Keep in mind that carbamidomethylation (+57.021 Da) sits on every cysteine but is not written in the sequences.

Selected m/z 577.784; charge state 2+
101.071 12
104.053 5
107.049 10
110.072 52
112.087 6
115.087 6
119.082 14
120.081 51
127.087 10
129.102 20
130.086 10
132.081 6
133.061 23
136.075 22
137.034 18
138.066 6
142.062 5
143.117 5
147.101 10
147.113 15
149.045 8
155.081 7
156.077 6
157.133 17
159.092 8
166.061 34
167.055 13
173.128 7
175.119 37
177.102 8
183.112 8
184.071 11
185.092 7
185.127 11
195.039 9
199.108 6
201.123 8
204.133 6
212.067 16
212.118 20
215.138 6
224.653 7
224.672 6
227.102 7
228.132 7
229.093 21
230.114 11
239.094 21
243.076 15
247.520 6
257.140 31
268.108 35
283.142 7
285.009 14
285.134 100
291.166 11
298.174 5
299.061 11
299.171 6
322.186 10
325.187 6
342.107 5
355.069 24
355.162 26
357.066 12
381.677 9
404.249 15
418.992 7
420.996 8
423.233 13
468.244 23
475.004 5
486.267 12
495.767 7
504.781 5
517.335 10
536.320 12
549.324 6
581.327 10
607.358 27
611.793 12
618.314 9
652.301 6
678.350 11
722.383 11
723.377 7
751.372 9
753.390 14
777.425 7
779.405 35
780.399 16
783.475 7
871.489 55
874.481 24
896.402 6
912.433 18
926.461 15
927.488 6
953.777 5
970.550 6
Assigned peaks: y1 (175.119) | y2 (322.186) | y3 (423.233) | y4 (536.320) | y5 (607.358) | y6 (722.383) | y7 (779.405) | y8 (926.461) | b2 (229.093) | b2-17 (212.067) | immonium R-17 (112.087) | immonium F (120.081)
Ranking:
* NNFGDALTFR: high, 99%
Mods: none
Formula: C51H75N15O16
Intensity explained: 18%
Measured neutral mass: 1153.553 Da
Order taken from the database: none

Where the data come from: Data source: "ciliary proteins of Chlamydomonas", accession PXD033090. This sample is of Chlamydomonas reinhardtii origin. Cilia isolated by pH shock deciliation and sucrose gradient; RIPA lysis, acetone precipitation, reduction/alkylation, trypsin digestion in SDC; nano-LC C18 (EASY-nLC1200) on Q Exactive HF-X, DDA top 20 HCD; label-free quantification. The peptides result from digestion with trypsin. Fragmentation was carried out by HCD.